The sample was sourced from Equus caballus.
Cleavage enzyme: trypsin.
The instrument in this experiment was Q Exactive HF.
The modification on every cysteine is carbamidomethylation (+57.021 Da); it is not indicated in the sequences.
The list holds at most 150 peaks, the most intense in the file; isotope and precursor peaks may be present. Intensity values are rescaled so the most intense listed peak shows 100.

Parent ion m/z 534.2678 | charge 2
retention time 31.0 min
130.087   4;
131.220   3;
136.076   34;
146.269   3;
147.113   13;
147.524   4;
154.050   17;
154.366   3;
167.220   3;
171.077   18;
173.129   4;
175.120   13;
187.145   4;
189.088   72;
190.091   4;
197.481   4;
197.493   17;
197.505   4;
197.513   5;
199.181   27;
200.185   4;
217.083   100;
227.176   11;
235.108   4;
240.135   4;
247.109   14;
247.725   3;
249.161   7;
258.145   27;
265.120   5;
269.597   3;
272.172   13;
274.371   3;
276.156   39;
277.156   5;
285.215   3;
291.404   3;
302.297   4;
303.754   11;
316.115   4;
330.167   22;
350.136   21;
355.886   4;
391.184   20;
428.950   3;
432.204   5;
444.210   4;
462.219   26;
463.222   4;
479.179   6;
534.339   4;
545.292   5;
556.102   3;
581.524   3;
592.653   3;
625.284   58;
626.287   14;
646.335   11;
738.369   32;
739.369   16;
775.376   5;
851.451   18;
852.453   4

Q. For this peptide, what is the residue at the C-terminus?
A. Lysine, i.e. K.

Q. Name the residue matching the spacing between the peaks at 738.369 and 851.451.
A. The peaks are 113.082 apart, matching leucine or isoleucine (L/I) with residue mass 113.084.

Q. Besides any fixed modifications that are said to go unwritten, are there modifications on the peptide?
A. The answer is no.

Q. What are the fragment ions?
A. b2+ = 217.08, a2+ = 189.09, y5+ = 625.28, y2+ = 276.16, immonium Y = 136.08, y6+ = 738.37, int(II-CO) = 199.18, y2-H2O+ = 258.15, y4+ = 462.22, b3+ = 330.17, int(YAD) = 350.14, y3+ = 391.18, y7+ = 851.45, y6+ 13C = 739.37, y5+ 13C = 626.29, y1+ = 147.11, int(II) = 227.18, int(IY-CO) = 249.16, int(YADE) = 479.18, int(IY) = 277.16, int(YA) = 235.11, int(IYAD) = 463.22, y1-NH3+ = 130.09, y4-H2O+ = 444.21, int(ADE) = 316.12, y7+ 13C = 852.45, a2+ 13C = 190.09, int(II-CO) 13C = 200.19

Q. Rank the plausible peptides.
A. SEIIYADEK
Chance of being right: 99%

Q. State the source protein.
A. Lipocalin/cytosolic fatty-acid binding domain-containing protein (LOC100050034, A0A9L0RS75), residues 171 to 179.

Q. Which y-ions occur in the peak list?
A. y1, y2, y3, y4, y5, y6 and y7.

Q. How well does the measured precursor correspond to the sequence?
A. Using the theoretical m/z of 534.2664, one obtains an error of +2.6 ppm.